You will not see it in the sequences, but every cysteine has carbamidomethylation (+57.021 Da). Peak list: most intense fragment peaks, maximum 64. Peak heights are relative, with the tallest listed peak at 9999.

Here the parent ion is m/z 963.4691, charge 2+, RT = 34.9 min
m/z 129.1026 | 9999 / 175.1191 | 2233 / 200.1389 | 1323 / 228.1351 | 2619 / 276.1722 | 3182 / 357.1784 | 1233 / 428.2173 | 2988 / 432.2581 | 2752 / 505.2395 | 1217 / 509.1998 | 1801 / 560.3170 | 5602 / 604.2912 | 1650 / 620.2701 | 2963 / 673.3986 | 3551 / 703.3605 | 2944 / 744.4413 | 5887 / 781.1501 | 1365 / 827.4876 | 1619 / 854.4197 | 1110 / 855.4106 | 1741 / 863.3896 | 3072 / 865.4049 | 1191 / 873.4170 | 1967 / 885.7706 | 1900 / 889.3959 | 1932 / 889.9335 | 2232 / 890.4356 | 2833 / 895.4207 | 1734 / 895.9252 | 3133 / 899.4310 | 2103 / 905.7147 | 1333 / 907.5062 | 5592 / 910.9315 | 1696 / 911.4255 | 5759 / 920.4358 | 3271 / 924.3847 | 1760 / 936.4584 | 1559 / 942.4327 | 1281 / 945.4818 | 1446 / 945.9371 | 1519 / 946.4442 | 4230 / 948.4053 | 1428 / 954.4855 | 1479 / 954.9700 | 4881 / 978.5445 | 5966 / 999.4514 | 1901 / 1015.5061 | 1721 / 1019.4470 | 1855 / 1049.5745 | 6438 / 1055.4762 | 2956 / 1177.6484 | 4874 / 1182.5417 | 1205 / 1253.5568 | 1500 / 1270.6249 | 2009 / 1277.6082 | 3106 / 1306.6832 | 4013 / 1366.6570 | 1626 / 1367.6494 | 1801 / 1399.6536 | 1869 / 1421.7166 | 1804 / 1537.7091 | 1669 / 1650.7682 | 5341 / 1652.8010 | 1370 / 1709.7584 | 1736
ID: FKNDDEQAAYALGASLGR
Conf.: very strong, 99%
PTMs: none
Chemical formula: C83H128N24O29
Explained intensity: 44%
Bonds covered: 13 of 17
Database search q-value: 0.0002
Stretches of unproven order: N3-D4, G13-A14, S15-G17
Annotated peaks:
175.1191: y1 +R
432.2581: y4 +SLG
560.3170: y6 +GA
673.3986: y7 +L
744.4413: y8 +A
907.5062: y9 +Y
978.5445: y10 +A
1049.5745: y11 +A
1177.6484: y12 +Q
1306.6832: y13 +E
1421.7166: y14 +D
1650.7682: y16 +ND
889.9335: y17^2+ +K
276.1722: b2 +FK
505.2395: b4 +ND
620.2701: b5 +D
948.4053: b8 +EQA
1019.4470: b9 +A
1253.5568: b11 +YA
954.9700: prec-NH3^2+
890.4356: y17^2+ isotope

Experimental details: Peptides were generated by digestion with trypsin. Acquisition: HCD on LTQ Orbitrap Elite.